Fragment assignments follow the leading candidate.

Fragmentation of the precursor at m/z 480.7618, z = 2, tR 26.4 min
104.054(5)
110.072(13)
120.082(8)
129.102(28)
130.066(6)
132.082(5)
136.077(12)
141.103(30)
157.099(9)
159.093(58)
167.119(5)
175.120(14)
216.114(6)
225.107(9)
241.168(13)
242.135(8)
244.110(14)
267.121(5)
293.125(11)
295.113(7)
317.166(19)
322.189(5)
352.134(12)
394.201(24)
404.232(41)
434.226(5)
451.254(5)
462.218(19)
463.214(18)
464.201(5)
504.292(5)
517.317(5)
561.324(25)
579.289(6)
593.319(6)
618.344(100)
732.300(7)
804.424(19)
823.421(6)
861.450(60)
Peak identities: 104.054 immonium M, 129.102 a2, 157.099 b2, 159.093 immonium W, 175.120 y1, 216.114 internal GW-CO, 244.110 internal GW, 394.201 y7-NH3++, 561.324 y5, 618.344 y6, 804.424 y7, 861.450 y8
Sequence: VGWGGVVMR (prob. 0.99)
Formula: C43H69N13O10S | Matched intensity: 55% | Backbone bonds with an ion: 5 of 8 | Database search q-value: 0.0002 | Protein: Glycosyl transferase (C3Y92_18805, A0A4P6HPY2) | Location: 373-381 | Order not shown by the fragments: G5-M8

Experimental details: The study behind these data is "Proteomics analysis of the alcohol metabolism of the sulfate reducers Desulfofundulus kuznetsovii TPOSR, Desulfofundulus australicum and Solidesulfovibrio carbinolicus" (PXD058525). Experimental condition: material: cells; genotype: wild type; treatment: electron donor: ethanol; dose: 20 mM; medium: sulfate basal medium with cobalt and vitamin B12; time: mid-exponential phase. The protease used was trypsin. Spectra were recorded on Orbitrap Exploris 480 using HCD fragmentation.